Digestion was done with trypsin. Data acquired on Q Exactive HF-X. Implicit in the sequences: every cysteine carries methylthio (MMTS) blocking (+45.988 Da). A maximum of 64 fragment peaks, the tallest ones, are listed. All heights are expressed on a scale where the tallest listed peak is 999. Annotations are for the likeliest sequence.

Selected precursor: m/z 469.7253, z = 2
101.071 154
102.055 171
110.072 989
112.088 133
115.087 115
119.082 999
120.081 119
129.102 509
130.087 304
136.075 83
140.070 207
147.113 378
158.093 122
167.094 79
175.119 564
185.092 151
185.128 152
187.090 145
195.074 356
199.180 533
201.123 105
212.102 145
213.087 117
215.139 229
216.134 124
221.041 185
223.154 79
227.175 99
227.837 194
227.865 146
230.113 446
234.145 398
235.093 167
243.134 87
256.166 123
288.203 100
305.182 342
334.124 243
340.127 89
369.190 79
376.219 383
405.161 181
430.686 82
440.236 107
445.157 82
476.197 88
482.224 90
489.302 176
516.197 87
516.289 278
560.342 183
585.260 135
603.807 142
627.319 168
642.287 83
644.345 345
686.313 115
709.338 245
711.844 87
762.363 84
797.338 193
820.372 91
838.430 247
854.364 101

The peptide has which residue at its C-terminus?
Lysine (K)

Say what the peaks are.
y1+	147.113
y2+	234.145
y3+	305.182
y4+	376.219
y5+	489.302
y6+	560.342
y7+	709.338
b2+	230.113
y1-H2O+	129.102
y1-NH3+	130.087
y2-H2O+	216.134
y8-NH3+	820.372
b2-H2O+	212.102
b2-NH3+	213.087
int(ALA)	256.166
int(CAL)	334.124
int(CALA)	405.161
Q immonium	101.071

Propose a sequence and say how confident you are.
1. TQCALAASK, 0.99

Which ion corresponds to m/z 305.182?
The peak at m/z 305.182 is assigned to y3+, which represents the last 3 residues (ASK), charge 1+.